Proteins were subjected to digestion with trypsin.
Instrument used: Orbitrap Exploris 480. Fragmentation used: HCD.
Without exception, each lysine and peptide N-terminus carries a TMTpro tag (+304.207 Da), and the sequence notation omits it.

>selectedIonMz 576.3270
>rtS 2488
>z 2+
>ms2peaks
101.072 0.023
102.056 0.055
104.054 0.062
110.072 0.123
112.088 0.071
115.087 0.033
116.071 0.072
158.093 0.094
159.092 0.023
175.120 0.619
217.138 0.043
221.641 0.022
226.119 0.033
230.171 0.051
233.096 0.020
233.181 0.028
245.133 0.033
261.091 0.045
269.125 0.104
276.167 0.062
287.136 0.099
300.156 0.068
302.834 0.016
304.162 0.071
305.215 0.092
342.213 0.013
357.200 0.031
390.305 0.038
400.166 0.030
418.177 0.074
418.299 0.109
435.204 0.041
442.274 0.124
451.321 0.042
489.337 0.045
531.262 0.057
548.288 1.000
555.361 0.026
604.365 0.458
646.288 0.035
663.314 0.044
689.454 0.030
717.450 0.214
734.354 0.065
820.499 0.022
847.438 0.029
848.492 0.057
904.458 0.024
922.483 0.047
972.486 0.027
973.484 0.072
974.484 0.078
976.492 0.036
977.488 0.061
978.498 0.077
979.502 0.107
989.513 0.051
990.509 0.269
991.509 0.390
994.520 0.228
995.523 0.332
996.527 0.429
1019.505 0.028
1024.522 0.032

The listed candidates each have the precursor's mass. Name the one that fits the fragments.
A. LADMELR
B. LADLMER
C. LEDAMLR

B fits best. In terms of matched b and y ions, the counts are 7 for A, 11 for B and 3 for C.

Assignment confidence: 99%
What each peak is: y4 (548.29); y1 (175.12); b3 (604.37); b4 (717.45); b1 (418.30); y2-17 (287.14); y1-17 (158.09); intact tag (305.22); y3-17 (418.18); Imm-R-17 (112.09); y2 (304.16); ADL internal (300.16); y6 (734.35); Imm-M (104.05); y4-17 (531.26); b5 (848.49); Imm-E (102.06); b2 (489.34); ME internal (261.09); y5 (663.31); LM-28 internal (217.14); y3 (435.20); a1 (390.31); y5-17 (646.29); LM internal (245.13); a4 (689.45); a5 (820.50); ME-28 internal (233.10)